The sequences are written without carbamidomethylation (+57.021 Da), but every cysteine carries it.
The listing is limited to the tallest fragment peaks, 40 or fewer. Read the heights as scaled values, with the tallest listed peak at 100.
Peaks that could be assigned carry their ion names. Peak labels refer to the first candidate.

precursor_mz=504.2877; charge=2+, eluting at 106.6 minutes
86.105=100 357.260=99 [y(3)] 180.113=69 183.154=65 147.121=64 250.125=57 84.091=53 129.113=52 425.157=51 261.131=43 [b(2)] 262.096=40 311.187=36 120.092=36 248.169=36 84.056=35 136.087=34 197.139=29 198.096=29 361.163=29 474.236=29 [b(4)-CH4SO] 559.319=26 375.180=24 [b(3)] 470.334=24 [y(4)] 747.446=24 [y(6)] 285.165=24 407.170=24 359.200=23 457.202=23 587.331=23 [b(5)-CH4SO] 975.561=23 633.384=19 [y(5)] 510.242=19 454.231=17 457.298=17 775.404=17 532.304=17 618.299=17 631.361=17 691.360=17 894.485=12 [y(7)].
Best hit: IM(+15.99)NYIPIK, probability 99%
Formula: C47H78N10O12S | Calculated mass: 1006.5521 Da | Bond coverage: 5 of 7 | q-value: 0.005 | Organism: Helicobacter pylori | Stretches of unproven order: P6-K8

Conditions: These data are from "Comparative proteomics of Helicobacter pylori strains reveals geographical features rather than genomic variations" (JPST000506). Sample conditions: organism: Helicobacter pylori. Digestion was done with trypsin.